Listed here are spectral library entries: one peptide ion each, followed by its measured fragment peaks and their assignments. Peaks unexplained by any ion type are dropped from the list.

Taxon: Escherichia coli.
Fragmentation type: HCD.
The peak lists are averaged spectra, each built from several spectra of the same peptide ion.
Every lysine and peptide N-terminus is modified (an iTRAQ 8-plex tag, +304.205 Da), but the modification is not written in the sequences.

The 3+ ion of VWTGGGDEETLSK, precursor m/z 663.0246
1) 102.056 <0.391> immonium E
2) 159.093 <0.107> immonium W
3) 305.212 <0.440> tag ion
4) 376.286 <0.106> a1
5) 404.281 <0.939> b1
6) 451.319 <0.747> y1
7) 538.353 <1.000> y2
8) 562.363 <0.072> a2
9) 590.364 <0.237> b2
10) 651.438 <0.218> y3
11) 752.490 <0.131> y4
12) 977.504 <0.214> b7
13) 1106.549 <0.188> b8
ID confidence: 0.99

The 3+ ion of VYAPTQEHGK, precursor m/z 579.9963
1) 101.072 <0.222> immonium Q
2) 102.056 <0.090> immonium E
3) 110.072 <1.000> immonium H
4) 136.077 <0.231> immonium Y
5) 305.212 <0.389> tag ion
6) 309.158 <0.076> int PTQ-H2O
7) 323.204 <0.077> y3(2+)
8) 327.169 <0.086> int PTQ
9) 376.286 <0.054> a1
10) 404.281 <0.517> b1
11) 451.319 <0.377> y1
12) 508.341 <0.449> y2
13) 539.353 <0.048> a2
14) 550.805 <0.110> y7(2+)
15) 567.347 <0.312> b2
16) 638.384 <0.402> b3
17) 645.401 <0.208> y3
18) 774.444 <0.049> y4
19) 836.489 <0.055> b5
20) 964.544 <0.050> b6
ID confidence: 0.99

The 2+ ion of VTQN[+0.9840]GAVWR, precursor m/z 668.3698
1) 101.072 <0.103> immonium Q
2) 158.093 <0.151> y1-NH3
3) 159.092 <0.304> immonium W
4) 175.120 <0.731> y1
5) 244.094 <0.052> int QN[+0.9840]
6) 305.210 <0.236> tag ion
7) 344.173 <0.250> y2-NH3
8) 361.199 <0.111> y2
9) 376.286 <0.137> a1
10) 404.279 <0.641> b1
11) 460.269 <0.046> y3
12) 487.319 <0.052> b2-H2O
13) 505.333 <0.056> b2
14) 588.327 <1.000> y5
15) 633.388 <0.054> b3
16) 686.335 <0.052> y6-NH3
17) 703.354 <0.217> y6
18) 748.414 <0.156> b4
19) 805.436 <0.058> b5
20) 814.388 <0.048> y7-NH3
21) 831.413 <0.132> y7
22) 876.473 <0.137> b6
23) 932.462 <0.521> y8
24) 975.542 <0.092> b7
ID confidence: 0.99

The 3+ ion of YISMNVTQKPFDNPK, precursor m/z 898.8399
1) 136.077 <0.100> immonium Y
2) 305.212 <0.583> tag ion
3) 440.279 <0.222> a1
4) 451.319 <0.573> y1
5) 468.276 <1.000> b1
6) 548.370 <0.757> y2
7) 581.359 <0.330> b2
8) 662.409 <0.224> y3
9) 668.387 <0.162> b3
10) 837.477 <0.115> b9(2+)
11) 913.466 <0.258> b5
12) 1012.544 <0.181> b6
13) 1021.568 <0.605> y6
ID confidence: 0.99

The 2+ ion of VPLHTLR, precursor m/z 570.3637
1) 110.072 <0.566> immonium H
2) 158.093 <0.052> y1-NH3
3) 175.120 <0.401> y1
4) 288.205 <0.050> y2
5) 305.211 <0.252> tag ion
6) 348.205 <0.089> int PLH
7) 376.286 <0.148> a1
8) 389.254 <0.064> y3
9) 404.281 <0.566> b1
10) 417.763 <0.035> b5-H2O(2+)
11) 449.255 <0.054> int PLHT
12) 509.286 <0.074> y4-NH3
13) 526.314 <0.092> y4
14) 562.342 <0.046> int PLHTL
15) 614.419 <0.048> b3
16) 639.399 <0.063> y5
17) 719.427 <0.100> y6-NH3
18) 736.452 <1.000> y6
ID confidence: 0.99